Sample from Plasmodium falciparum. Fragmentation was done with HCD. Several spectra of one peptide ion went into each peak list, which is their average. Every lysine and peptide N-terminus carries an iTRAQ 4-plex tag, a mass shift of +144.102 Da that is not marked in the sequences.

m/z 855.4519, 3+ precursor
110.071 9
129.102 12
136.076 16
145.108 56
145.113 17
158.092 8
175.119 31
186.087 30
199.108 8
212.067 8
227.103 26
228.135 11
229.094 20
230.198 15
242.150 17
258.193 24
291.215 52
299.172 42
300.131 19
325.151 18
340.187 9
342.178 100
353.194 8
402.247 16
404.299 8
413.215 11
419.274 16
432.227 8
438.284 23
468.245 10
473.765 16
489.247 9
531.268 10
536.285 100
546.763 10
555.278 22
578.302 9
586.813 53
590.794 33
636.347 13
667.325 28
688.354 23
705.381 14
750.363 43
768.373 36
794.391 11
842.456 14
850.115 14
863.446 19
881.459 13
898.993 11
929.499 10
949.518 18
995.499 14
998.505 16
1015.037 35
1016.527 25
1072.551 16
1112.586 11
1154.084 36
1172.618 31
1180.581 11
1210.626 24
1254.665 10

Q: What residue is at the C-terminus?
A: Arginine (R).

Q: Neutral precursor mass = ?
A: Result 2563.334 Da; calc: (m/z − 1.00728) × 3.

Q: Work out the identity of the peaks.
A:
175.119,y1
705.381,y5
353.194,y5(2+)
473.765,y7(2+)
1172.618,y9
586.813,y9(2+)
636.347,y10(2+)
842.456,y14(2+)
898.993,y15(2+)
949.518,y16(2+)
1015.037,y17(2+)
1072.551,y18(2+)
1154.084,y19(2+)
258.193,b1
536.285,b3
667.325,b4
768.373,b5
881.459,b6
995.499,b7
1180.581,b9
158.092,y1-NH3
688.354,y5-NH3
929.499,y7-NH3
578.302,y9-NH3(2+)
1254.665,y10-NH3
750.363,b5-H2O
863.446,b6-H2O
230.198,a1
186.087,internal NA
199.108,internal PE-CO
227.103,internal PE
228.135,internal IN
229.094,internal NN
242.150,internal IQ
299.172,internal NAL
300.131,internal NNA
340.187,internal PEI
342.178,internal INN
413.215,internal INNA
468.245,internal PEIQ
531.268,internal PYNR
136.076,immonium Y
145.108,intact tag

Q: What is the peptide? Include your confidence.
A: IYDMTINNALVPEIQPYNRR
P(correct): 99%
Alternatives: none